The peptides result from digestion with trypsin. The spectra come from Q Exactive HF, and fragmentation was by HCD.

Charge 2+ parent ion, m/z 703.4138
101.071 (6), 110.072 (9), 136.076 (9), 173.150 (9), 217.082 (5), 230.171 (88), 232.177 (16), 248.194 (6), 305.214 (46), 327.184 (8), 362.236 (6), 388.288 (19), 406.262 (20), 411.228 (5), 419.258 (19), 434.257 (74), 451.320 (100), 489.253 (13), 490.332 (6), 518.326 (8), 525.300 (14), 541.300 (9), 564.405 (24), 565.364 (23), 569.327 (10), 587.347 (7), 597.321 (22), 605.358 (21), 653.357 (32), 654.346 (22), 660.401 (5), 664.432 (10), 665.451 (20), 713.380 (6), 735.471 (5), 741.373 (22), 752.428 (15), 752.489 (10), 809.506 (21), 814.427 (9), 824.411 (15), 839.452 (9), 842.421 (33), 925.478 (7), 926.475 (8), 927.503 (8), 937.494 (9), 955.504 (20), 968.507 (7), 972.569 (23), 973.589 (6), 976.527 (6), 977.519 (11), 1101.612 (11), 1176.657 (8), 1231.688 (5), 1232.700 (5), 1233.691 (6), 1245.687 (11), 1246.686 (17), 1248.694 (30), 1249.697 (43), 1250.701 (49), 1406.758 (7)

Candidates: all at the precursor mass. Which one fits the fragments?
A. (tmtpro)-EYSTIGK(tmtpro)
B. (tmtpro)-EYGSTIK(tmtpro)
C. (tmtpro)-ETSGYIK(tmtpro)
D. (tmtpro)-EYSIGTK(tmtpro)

(tmtpro)-EYGSTIK(tmtpro) (B). Series b and y, matched ions: 6 for A, 12 for B, 6 for C and 6 for D.

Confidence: 99%
Interpreted peaks: 136.076 imm Y | 305.214 cleaved tag | 406.262 a1 | 434.257 b1 | 451.320 y1 | 564.405 y2 | 569.327 a2 | 597.321 b2 | 654.346 b3 | 665.451 y3 | 713.380 a4 | 741.373 b4 | 752.489 y4 | 809.506 y5 | 814.427 a5 | 824.411 b5-H2O | 842.421 b5 | 937.494 b6-H2O | 955.504 b6 | 972.569 y6